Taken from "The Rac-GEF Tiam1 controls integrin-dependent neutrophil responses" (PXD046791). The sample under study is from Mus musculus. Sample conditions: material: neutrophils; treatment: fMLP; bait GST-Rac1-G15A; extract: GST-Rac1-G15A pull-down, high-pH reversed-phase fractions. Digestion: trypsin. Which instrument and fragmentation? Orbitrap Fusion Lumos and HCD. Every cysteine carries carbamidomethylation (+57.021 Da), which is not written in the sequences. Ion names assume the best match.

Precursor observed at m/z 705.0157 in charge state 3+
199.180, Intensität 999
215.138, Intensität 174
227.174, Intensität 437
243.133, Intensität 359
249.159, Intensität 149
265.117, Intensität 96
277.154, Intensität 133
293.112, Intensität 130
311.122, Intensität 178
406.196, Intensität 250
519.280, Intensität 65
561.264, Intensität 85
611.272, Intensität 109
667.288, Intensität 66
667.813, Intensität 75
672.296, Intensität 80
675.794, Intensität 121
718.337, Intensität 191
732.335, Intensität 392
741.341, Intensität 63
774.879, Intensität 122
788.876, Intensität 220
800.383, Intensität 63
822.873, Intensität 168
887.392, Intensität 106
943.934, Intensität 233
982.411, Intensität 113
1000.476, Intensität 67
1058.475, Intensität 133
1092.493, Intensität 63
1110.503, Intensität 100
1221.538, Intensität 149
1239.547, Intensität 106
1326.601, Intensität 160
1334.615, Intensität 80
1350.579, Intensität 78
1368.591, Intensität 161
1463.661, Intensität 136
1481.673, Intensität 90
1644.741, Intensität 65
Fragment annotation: 199.180 is a2, 215.138 is internal-LE-CO, 227.174 is b2, 243.133 is internal-LE, 249.159 is internal-YL-CO, 277.154 is internal-YL, 293.112 is y2-H2O, 311.122 is y2, 406.196 is y3-H2O, 519.280 is internal-LLEY, 561.264 is y4, 611.272 is y9-H2O^2, 672.296 is y5-H2O, 675.794 is y10-H2O^2, 732.335 is y11-H2O^2, 741.341 is y11^2, 822.873 is y12^2, 887.392 is y13^2, 943.934 is y14^2, 982.411 is y7, 1000.476 is y15^2, 1092.493 is y8-H2O, 1110.503 is y8, 1221.538 is y9-H2O, 1239.547 is y9, 1350.579 is y10-H2O, 1368.591 is y10, 1463.661 is y11-H2O, 1481.673 is y11, 1644.741 is y12
Best candidate: LLLEYLEEKYEEHLYE
Assignment confidence: almost certain
Elemental formula: C99H145N19O32; Calculated mass: 2112.0303 Da; Protein match: Glutathione S-transferase class-mu 26 kDa isozyme (P08515); Position in protein: 19-34; Protein's organism: Schistosoma japonicum; Measured neutral mass: 2112.025 Da; Order not fixed by the main ion series: Y10-E12, H13-L14, Y15-E16